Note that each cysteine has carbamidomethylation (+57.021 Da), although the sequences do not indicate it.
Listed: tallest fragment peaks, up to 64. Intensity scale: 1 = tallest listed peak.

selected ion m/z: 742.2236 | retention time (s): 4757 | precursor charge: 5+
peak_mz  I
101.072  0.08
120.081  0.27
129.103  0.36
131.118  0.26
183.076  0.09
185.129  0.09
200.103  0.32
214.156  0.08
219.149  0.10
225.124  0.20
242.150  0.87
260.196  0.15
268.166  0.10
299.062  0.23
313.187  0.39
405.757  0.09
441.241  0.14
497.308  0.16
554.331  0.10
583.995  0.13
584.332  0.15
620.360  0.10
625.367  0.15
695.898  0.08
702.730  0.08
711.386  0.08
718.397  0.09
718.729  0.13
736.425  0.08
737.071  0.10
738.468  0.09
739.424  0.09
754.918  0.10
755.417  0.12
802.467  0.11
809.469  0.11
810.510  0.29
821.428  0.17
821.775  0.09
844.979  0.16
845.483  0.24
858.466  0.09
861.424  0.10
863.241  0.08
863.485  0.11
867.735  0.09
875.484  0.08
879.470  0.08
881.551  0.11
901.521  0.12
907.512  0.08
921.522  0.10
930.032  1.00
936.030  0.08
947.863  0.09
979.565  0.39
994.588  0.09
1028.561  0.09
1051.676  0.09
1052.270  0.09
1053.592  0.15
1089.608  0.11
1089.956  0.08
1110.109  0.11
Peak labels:
260.20,y2 +LK
810.51,y7
405.76,y7^2
881.55,y8 +A
695.90,y13^2
809.47,y15^2 +NL
844.98,y16^2 +A
901.52,y17^2 +L
930.03,y18^2 +G
620.36,y18^3
979.57,y19^2 +V
1110.11,y21^2 +NM[Oxidation]
947.86,y28^3
1089.61,y32^3
242.15,b2 +IQ
313.19,b3 +A
441.24,b4 +Q
554.33,b5 +L
625.37,b6 +A
875.48,b17^2
129.10,y1-H2O
921.52,y18-NH3^2
225.12,b2-NH3
736.43,b15-NH3^2
214.16,a2
185.13,internal-LA
200.10,internal-QA
268.17,internal-PGL
101.07,imm. Q
845.48,y16^2+i
Proposed sequence: IQAQLALKPGLIGNANM[Oxidation]VGLANLHAMGIAPPKVELK
Probability correct: 0.90
Lower-ranked matches: nothing close
Elemental formula: C166H284N46O45S2
Calculated mass: 3706.0790 Da
Protein's organism: Homo sapiens
Stretches of unproven order: I1-Q2, L7-K8, P9-A15, N16-M17, N22-L23, H24-I28, P30-E34, L35-K36

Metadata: Sample organism: Homo sapiens. The sample: strain: Jurkat; extract: K-GG peptide immunoprecipitation; method: SILAC triple labelling (light/medium/heavy), basic reversed-phase fractionation; fraction: basic reversed-phase fraction 5. The protease used was trypsin. The peptide ions were fragmented by HCD.